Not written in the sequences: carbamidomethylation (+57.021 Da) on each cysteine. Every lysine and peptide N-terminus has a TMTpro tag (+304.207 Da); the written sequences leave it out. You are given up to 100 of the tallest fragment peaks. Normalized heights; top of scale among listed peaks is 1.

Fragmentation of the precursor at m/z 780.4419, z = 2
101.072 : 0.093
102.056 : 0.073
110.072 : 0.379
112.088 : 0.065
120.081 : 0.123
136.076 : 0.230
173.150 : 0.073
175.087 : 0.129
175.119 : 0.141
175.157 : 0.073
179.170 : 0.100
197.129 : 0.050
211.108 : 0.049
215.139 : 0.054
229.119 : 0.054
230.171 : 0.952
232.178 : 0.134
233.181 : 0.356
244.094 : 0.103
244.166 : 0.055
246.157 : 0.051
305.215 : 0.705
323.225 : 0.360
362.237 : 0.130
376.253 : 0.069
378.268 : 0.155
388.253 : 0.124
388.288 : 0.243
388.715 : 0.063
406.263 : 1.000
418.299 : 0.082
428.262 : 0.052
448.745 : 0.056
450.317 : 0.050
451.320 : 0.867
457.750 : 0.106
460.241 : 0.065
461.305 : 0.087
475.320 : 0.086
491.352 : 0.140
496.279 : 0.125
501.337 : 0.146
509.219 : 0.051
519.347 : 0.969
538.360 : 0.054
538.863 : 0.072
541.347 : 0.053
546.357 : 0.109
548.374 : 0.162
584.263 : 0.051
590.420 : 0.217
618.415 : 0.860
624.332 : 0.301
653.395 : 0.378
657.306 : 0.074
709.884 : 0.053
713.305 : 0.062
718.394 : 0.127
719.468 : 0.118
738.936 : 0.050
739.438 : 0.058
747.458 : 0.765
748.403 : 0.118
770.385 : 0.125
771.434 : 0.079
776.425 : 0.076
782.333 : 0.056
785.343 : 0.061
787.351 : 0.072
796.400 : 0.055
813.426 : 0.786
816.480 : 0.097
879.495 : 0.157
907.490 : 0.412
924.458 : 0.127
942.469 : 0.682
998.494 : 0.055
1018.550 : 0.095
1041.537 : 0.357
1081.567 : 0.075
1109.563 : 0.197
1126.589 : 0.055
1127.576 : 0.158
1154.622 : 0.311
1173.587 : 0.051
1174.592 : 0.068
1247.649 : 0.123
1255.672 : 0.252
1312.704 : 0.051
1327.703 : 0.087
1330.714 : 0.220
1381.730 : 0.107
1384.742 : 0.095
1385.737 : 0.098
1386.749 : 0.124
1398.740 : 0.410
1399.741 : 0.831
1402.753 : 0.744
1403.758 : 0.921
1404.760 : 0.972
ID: TLVECW[+15.9949]K
Chance of being right: 90%
Theoretical neutral mass: 1558.8674 Da
Bonds covered: 6 of 6
Protein match: DNA-dependent protein kinase catalytic subunit (PRKDC, P78527)
Protein positions: 2240-2246
Stretches of unproven order: none
Fragment matches: 451.320 = y1 +K; 653.395 = y2 +W[+15.9949]; 813.426 = y3 +C; 942.469 = y4 +E; 1041.537 = y5 +V; 1154.622 = y6 +L; 406.263 = b1 +T; 519.347 = b2 +L; 618.415 = b3 +V; 747.458 = b4 +E; 907.490 = b5 +C; 1109.563 = b6 +W[+15.9949]; 796.400 = y3-NH3; 924.458 = y4-H2O; 501.337 = b2-H2O; 378.268 = a1; 491.352 = a2; 590.420 = a3; 719.468 = a4; 879.495 = a5; 1081.567 = a6; 771.434 = precursor-H2O 2+; 102.056 = imm. E; 305.215 = cleaved tag

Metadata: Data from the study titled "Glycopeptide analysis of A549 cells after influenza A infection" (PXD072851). Experimental condition: organism: Homo sapiens; influenza A virus; strain: A549; material: cells; fraction: F13. Proteolytic enzyme: trypsin. Tandem mass spectra were obtained by HCD.